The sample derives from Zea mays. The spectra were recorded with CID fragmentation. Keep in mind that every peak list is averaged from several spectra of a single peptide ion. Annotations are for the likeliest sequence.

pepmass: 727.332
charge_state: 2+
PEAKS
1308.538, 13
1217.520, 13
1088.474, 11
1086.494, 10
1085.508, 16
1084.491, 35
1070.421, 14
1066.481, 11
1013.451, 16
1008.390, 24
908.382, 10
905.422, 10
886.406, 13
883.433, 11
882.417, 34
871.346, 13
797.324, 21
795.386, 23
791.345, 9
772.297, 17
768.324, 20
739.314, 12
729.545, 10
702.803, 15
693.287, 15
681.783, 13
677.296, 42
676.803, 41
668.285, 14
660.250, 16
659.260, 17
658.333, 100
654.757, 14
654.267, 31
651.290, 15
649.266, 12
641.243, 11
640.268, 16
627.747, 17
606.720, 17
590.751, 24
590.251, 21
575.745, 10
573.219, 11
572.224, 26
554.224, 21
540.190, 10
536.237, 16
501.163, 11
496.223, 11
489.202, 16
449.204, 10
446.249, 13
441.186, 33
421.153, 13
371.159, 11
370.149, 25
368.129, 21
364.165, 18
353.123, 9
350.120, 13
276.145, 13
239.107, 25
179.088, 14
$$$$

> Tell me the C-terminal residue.
Lysine, symbol K.

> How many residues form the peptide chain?
13 residues in total.

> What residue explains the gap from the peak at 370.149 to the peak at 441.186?
The separation is 71.037, consistent with alanine (A) at residue mass 71.037.

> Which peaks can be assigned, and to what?
y2 +EK (276.145); y4 +VA (446.249); y6 +PD (658.333); y7 +H (795.386); y8 +S (882.417); y9 +M (1013.451); y10 +A (1084.491); y12^2+ +HM (676.803); b2 +TH (239.107); b3 +M (370.149); b4 +A (441.186); b5 +M (572.224); b6 +S (659.260); b9 +HPD (1008.390); b10^2+ +V (554.224); b12^2+ +AE (654.267); y10-H2O (1066.481); y12-NH3^2+ (668.285); b6-H2O (641.243); internal MAMS (421.153); internal HPDV (449.204); b5 13C (573.219); y12^2+ 13C (677.296); y8 13C (883.433); y10 13C (1085.508); y10 13C2 (1086.494)

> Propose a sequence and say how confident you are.
THMAMSHPDVAEK (confident)

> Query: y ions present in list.
y2, y4, y6, y7, y8, y9, y10 and y12.

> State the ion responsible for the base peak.
Ion y6 is the peak at m/z 658.333: the last 6 residues (PDVAEK), charge 1+.

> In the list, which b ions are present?
b2, b3, b4, b5, b6, b9, b10 and b12.